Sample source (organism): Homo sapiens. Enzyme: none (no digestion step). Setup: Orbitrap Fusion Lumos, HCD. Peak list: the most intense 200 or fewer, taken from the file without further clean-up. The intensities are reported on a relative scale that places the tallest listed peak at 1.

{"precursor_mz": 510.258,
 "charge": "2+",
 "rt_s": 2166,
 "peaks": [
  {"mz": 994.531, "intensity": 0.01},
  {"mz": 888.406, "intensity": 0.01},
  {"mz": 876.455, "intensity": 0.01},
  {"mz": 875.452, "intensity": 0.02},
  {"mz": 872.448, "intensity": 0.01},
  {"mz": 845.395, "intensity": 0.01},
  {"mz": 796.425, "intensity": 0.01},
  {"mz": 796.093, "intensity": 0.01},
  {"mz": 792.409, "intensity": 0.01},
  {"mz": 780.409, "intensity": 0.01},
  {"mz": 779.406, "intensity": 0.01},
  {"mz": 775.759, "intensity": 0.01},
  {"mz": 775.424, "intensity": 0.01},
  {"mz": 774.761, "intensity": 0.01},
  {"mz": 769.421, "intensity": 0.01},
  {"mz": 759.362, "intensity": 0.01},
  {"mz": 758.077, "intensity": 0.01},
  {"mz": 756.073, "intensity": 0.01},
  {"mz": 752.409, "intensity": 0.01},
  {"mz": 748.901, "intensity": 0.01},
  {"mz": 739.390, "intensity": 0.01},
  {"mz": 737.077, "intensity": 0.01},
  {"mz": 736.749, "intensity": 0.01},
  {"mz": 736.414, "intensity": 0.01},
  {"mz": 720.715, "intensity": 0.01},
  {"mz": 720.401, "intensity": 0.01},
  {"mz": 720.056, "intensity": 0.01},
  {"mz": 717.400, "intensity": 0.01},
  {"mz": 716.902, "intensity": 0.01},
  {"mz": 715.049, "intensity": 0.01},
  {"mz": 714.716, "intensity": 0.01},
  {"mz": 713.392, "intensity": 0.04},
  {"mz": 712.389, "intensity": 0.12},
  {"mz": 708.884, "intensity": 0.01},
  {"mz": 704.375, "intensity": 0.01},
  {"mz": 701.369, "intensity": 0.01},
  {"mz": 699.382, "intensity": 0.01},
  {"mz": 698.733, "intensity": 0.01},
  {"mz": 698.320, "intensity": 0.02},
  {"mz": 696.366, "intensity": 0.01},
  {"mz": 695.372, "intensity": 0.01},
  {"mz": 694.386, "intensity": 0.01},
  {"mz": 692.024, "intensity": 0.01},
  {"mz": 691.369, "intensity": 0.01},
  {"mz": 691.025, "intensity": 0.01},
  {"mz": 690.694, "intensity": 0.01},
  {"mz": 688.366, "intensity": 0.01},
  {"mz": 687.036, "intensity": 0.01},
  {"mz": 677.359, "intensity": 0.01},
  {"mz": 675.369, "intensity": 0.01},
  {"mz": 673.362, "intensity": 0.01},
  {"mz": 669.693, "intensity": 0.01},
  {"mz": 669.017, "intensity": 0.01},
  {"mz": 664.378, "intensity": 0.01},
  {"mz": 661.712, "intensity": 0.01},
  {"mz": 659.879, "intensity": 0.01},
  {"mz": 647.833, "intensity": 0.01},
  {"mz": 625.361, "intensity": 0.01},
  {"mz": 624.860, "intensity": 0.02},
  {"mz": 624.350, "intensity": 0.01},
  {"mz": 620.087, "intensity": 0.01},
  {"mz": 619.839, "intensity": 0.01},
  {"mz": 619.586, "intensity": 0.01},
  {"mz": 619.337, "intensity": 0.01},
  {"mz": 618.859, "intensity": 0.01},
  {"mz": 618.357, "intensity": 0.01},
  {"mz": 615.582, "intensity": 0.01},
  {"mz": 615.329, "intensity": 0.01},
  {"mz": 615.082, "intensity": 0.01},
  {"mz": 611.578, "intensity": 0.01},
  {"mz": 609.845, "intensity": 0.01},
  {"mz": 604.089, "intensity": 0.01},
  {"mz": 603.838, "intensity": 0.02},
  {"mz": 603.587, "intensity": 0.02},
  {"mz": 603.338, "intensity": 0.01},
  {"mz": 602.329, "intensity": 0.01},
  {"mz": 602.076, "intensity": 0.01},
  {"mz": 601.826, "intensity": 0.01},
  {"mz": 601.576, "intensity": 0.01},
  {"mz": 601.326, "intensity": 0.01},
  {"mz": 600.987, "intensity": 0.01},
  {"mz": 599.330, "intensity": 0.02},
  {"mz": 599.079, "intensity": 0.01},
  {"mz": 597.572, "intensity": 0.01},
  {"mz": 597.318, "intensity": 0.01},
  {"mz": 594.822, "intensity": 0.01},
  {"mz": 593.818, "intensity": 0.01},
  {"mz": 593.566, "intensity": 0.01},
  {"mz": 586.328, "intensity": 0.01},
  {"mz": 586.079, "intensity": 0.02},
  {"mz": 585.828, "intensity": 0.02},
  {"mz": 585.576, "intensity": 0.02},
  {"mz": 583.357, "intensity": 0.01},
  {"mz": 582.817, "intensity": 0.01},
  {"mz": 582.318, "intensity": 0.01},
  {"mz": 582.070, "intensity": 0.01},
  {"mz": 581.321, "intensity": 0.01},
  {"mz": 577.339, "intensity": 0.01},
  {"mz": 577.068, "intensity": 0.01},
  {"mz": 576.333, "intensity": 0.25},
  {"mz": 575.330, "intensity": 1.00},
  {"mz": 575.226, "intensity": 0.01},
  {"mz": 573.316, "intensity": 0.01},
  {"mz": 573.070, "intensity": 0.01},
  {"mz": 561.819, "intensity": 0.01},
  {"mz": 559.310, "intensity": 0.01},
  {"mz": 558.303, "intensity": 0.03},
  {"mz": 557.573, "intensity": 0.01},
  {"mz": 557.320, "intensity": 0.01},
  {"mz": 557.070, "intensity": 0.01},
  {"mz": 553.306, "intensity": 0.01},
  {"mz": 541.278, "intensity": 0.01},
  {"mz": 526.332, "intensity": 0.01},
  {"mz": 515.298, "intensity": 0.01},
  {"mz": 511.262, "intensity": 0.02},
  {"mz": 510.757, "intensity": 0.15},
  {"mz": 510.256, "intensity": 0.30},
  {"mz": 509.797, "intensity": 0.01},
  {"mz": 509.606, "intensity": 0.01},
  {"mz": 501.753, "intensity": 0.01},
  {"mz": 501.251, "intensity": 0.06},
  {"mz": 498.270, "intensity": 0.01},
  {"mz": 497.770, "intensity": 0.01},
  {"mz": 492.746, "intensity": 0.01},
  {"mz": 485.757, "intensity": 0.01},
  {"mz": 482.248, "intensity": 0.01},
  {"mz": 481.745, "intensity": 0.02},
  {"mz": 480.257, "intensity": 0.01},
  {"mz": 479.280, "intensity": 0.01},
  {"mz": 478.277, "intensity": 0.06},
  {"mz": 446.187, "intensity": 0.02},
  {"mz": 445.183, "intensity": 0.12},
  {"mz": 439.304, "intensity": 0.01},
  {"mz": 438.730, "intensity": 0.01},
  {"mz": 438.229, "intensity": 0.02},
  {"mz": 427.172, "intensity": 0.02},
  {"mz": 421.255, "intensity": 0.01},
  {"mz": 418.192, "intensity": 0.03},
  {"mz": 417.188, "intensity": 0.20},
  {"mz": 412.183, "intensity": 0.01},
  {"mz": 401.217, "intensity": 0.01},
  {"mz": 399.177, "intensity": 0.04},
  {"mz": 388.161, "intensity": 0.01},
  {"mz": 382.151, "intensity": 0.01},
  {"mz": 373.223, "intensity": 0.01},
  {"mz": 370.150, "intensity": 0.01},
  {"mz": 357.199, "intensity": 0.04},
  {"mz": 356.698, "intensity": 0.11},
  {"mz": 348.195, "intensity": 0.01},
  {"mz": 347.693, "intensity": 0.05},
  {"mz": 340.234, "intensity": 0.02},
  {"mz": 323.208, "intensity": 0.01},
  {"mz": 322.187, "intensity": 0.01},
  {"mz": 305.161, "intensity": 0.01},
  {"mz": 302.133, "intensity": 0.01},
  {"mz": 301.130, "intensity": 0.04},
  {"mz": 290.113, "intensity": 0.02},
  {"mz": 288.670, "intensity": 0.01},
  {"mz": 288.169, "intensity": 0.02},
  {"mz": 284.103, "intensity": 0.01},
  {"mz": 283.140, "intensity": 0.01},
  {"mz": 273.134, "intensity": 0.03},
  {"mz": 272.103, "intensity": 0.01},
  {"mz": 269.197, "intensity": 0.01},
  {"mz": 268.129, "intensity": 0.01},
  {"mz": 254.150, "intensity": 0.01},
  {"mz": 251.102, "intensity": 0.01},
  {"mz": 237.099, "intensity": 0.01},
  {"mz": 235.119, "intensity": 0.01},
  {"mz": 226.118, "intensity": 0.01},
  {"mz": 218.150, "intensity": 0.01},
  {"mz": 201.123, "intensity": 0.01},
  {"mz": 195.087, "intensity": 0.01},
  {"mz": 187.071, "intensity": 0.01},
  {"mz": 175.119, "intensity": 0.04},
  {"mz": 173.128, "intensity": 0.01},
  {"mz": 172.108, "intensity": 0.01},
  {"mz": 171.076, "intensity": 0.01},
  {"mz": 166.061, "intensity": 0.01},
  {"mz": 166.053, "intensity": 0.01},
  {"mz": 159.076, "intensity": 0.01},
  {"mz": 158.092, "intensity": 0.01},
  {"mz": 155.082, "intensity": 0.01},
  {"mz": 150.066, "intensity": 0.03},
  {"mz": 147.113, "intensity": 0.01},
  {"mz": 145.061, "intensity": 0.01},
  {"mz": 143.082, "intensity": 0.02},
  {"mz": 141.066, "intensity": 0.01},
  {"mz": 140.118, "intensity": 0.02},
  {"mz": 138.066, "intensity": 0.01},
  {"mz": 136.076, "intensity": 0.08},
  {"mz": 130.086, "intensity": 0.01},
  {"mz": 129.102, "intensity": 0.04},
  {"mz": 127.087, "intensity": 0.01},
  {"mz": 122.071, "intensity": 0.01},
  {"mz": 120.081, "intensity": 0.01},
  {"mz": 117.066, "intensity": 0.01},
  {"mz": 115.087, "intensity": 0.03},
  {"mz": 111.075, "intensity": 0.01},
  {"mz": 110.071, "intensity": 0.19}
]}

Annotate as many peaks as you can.
y(1) 175.119
y(2) 322.187
y(3) 421.255
y(4) 478.277
y(5) 575.330
y(5)^2 288.169
y(6) 712.389
y(6)^2 356.698
y(7) 875.452
y(7)^2 438.229
y(8)^2 481.745
b(2) 145.061
b(4) 445.183
b(7) 698.320
b(8) 845.395
y(1)-NH3 158.092
y(2)-NH3 305.161
y(5)-NH3 558.303
b(3)-H2O 290.113
b(4)-H2O 427.172
a(2) 117.066
a(4) 417.188
parent-H2O^2 501.251
parent^2 510.256
int PG-CO 127.087
int PG 155.082
int HP 235.119
int SY 251.102
int PGV 254.150
int YH-CO 273.134
int YH 301.130
int SYH-H2O 370.150
int SYH 388.161
int PGVF 401.217
imm H 110.071
imm F 120.081
imm Y 136.076
imm H isotope 111.075
y(5)^2 isotope 288.670
int YH isotope 302.133
y(6)^2 isotope 357.199
a(4) isotope 418.192
y(7)^2 isotope 438.730
b(4) isotope 446.187
y(4) isotope 479.280
y(8)^2 isotope 482.248
parent-H2O^2 isotope 501.753
parent^2 isotope 510.757
parent^2 2nd isotope 511.262
y(5)-NH3 isotope 559.310
y(5) isotope 576.333
y(5) 2nd isotope 577.339
y(6) isotope 713.392
y(7) isotope 876.455

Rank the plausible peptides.
1) GSYHPGVFR (secure)

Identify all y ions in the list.
y1, y2, y3, y4, y5, y6, y7 and y8.

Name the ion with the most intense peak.
m/z 575.330, ion y(5), the last 5 residues (PGVFR), charge 1+.

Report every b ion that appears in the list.
b2, b4, b7 and b8.

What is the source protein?
Ras GTPase-activating protein 4 (RASA4, O43374), residues 680 to 688; the same sequence is also encoded elsewhere (other genes: 1).